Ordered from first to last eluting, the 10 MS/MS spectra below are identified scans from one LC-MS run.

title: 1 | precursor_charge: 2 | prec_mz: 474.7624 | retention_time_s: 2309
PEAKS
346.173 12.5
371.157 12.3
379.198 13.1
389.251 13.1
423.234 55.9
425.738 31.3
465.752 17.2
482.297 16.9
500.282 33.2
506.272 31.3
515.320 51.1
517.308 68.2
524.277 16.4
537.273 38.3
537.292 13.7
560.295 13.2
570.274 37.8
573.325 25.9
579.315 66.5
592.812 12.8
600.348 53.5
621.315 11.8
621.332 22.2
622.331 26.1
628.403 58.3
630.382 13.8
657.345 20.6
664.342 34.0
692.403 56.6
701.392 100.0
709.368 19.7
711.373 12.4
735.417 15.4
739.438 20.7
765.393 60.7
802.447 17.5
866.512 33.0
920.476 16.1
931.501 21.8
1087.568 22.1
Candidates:
1. QQLAM[+15.9949]LTK (90%)
Calculated monoisotopic mass: 947.5110 Da
Precursor mass error: -0.8 ppm
Matched peaks:
579.315	y5
628.403	y6-CH4SO
692.403	y6
423.234	b4-H2O
515.320	y5-CH4SO
570.274	b5-H2O
802.447	y7-H2O
465.752	parent-H2O^2
Likely co-fragmented peptide: ALTM[+15.9949]QLTR, charge 2, m/z 475.26; its peaks: y3 389.251, y4 517.308, y5 664.342, y6 765.393

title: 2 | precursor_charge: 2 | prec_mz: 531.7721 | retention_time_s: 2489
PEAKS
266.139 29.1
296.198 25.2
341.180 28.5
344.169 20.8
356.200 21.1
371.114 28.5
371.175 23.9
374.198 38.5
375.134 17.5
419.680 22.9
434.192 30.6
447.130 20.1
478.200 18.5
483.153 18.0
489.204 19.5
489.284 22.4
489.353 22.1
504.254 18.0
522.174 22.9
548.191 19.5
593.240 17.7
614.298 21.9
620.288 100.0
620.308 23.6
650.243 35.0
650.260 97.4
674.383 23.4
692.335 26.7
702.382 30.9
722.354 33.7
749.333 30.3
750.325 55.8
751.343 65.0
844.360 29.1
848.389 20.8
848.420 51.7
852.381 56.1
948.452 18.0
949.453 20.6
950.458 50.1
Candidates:
1. ITVESVDDGK (99%)
Calculated monoisotopic mass: 1061.5241 Da
Precursor mass error: +5.2 ppm
Matched peaks:
620.288	y6
434.192	y4
749.333	y7
296.198	b3-H2O
848.389	y8
949.453	y9

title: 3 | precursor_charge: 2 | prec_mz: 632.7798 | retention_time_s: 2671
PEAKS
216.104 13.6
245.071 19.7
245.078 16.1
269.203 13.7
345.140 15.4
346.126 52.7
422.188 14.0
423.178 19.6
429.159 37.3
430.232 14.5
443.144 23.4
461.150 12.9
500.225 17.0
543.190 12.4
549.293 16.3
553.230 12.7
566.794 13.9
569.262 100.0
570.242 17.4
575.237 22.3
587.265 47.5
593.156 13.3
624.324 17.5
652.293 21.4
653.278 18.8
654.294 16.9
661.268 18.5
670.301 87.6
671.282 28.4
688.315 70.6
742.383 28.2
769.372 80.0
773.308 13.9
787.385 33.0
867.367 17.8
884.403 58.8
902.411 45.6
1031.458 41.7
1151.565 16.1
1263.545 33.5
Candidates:
1. QLSEETVDEQS (99%)
Calculated monoisotopic mass: 1263.5467 Da
Precursor mass error: -1.3 ppm
Matched peaks:
569.262	b5-H2O
670.301	b6-H2O
769.372	b7-H2O
688.315	b6
884.403	b8-H2O
346.126	y3-NH3
587.265	b5
902.411	b8
1031.458	b9
787.385	b7
671.282	b6-NH3
661.268	y6-NH3
570.242	b5-NH3
245.078	int. DE
345.140	y3-H2O
461.150	y4-NH3

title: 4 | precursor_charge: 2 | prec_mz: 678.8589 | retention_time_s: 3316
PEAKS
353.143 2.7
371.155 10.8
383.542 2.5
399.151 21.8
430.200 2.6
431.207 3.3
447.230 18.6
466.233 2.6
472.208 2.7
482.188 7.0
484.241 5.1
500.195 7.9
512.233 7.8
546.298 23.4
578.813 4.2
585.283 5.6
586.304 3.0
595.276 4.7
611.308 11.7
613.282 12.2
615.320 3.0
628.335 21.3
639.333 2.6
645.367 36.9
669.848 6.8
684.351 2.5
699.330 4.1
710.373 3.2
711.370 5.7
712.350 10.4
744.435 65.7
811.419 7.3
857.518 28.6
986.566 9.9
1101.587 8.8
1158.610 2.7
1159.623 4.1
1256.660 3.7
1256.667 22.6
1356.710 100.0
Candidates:
1. TPGDEIVVVQGSR (99%)
Calculated monoisotopic mass: 1355.7045 Da
Precursor mass error: -0.9 ppm
Matched peaks:
1356.710	parent
744.435	y7
645.367	y6
857.518	y8
546.298	y5
399.151	int. PGDE
628.335	y12^2
447.230	y4
613.282	b6
371.155	b4
712.350	b7
986.566	y9
1101.587	y10
500.195	b5
512.233	int. PGDEI
811.419	b8
482.188	b5-H2O
669.848	parent-H2O^2
585.283	a6
595.276	b6-H2O
353.143	b4-H2O
1158.610	y11
430.200	y4-NH3
684.351	a7

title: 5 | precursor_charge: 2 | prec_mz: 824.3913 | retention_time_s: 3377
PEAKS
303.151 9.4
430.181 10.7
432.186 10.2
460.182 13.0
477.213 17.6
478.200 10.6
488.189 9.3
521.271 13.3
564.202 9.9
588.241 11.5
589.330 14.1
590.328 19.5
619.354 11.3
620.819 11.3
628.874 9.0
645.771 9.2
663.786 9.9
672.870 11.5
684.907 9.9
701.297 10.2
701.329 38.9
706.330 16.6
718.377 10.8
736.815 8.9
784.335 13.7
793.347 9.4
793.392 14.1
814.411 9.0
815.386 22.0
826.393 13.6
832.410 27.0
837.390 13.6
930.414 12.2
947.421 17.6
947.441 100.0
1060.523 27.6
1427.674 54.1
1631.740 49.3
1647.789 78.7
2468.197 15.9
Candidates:
1. AMQEQLDNETEALR (90%)
Calculated monoisotopic mass: 1646.7570 Da
Precursor mass error: +6.7 ppm
Matched peaks:
947.441	y8
1427.674	y12-H2O
701.329	b6
1060.523	y9
832.410	y7
815.386	parent-H2O^2
589.330	y5
460.182	b4
930.414	b8
588.241	b5
718.377	y6
303.151	a3
814.411	y7-H2O

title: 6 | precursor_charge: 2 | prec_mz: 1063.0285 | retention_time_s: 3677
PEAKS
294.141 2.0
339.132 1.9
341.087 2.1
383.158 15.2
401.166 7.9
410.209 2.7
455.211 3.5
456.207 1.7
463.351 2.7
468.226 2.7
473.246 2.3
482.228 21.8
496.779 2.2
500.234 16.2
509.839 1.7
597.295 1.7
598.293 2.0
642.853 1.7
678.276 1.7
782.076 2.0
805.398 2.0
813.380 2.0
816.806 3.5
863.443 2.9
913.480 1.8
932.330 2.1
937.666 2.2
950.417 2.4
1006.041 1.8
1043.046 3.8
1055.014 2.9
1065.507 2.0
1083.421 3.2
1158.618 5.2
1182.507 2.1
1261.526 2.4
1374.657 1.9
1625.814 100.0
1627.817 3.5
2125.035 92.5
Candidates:
1. DPSTVPPGTDPTTGETQGLVR (90%)
Calculated monoisotopic mass: 2124.0335 Da
Precursor mass error: +4.2 ppm
Matched peaks:
1625.814	y16
2125.035	parent
482.228	b5-H2O
500.234	b5
383.158	b4-H2O
401.166	b4
1158.618	y11
913.480	y18^2
597.295	b6

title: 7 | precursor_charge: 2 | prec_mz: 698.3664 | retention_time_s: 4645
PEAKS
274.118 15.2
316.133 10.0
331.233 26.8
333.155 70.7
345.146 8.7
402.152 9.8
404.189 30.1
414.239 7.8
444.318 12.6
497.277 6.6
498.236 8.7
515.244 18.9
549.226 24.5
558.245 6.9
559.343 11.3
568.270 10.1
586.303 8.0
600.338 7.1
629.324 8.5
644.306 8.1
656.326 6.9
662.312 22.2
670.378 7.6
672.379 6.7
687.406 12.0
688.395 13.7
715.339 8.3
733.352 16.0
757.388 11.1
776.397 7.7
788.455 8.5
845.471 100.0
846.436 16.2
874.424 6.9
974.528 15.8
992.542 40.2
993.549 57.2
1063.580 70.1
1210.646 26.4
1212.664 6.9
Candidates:
1. NAFAFGTQDILAK (99%)
Calculated monoisotopic mass: 1394.7194 Da
Precursor mass error: -0.8 ppm
Matched peaks:
845.471	y8
333.155	b3
1063.580	y10
992.542	y9
404.189	b4
331.233	y3
1210.646	y11
974.528	y9-H2O
444.318	y4
687.406	y6
559.343	y5
316.133	b3-NH3
788.455	y7
414.239	y8-H2O^2
670.378	y6-NH3

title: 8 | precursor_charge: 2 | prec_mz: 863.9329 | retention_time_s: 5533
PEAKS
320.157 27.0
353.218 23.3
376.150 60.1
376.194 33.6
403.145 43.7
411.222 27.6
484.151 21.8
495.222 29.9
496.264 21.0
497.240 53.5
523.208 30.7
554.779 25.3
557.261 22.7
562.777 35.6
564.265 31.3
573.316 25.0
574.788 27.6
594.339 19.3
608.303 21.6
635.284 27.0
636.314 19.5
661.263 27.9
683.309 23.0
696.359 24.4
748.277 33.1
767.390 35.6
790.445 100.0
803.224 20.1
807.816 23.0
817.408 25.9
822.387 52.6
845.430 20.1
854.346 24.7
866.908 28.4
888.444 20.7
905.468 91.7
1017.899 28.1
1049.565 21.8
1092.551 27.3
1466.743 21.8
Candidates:
1. LM[+15.9949]DFLWDPVVYGQK (90%)
Calculated monoisotopic mass: 1725.8436 Da
Precursor mass error: +4.4 ppm
Matched peaks:
790.445	y7
905.468	y8
376.150	b3
822.387	b6
411.222	int. DPVV
1466.743	y12
888.444	y8-NH3
636.314	b5

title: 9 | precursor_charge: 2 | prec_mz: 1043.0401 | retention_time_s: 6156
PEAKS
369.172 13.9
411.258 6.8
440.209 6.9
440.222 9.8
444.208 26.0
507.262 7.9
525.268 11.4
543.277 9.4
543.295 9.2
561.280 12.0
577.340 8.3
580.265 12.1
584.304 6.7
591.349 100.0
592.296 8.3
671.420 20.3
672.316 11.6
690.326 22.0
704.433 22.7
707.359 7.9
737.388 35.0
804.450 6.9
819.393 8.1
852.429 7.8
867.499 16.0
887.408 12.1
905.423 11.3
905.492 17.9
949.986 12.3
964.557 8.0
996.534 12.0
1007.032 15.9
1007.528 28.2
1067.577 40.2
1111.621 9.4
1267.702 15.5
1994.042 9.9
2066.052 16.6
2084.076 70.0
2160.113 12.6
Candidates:
1. SVSTSVEQSIAEYLPSFIK (99%)
Calculated monoisotopic mass: 2084.0678 Da
Precursor mass error: -1.0 ppm
Matched peaks:
591.349	y5
1067.577	y9
444.208	b5-H2O
704.433	y6
690.326	b7
867.499	y7
1267.702	y11
949.986	y17^2
887.408	b9-H2O
996.534	y8
561.280	b6
672.316	b7-H2O
905.423	b9
543.277	b6-H2O

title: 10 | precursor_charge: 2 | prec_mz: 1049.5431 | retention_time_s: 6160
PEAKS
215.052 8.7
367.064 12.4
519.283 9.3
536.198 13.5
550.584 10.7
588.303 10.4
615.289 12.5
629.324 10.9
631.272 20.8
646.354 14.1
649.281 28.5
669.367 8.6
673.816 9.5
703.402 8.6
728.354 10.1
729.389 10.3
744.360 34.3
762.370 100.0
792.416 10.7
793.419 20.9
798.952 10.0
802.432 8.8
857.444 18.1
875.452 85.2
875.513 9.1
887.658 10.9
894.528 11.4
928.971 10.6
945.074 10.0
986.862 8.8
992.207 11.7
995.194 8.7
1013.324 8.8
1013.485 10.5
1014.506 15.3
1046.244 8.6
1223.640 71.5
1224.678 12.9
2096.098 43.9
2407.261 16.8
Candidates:
1. LFTDGDIIPLGYFQNSLGK (90%)
Calculated monoisotopic mass: 2097.0783 Da
Precursor mass error: -3.1 ppm
Matched peaks:
762.370	b7
875.452	b8
1223.640	y11
744.360	b7-H2O
649.281	b6
793.419	y7
631.272	b6-H2O
857.444	b8-H2O
646.354	y6
629.324	y6-NH3
802.432	y15-H2O^2

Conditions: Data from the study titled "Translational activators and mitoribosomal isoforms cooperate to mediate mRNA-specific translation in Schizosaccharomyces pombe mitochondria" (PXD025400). The sample originates from Schizosaccharomyces pombe 927. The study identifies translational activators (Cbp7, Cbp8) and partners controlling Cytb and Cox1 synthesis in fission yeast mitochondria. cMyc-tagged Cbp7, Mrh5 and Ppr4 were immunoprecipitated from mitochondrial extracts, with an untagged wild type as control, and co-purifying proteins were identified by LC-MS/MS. Anti-cMyc immunoprecipitation from mitochondria (Mg2+), short SDS-PAGE migration, Coomassie staining, in-gel trypsin digestion; nanoElute C18 Aurora column 100 min gradient, timsTOF Pro PASEF DDA, m/z 100-1700. Protein cleavage by trypsin. Acquired on timsTOF Pro.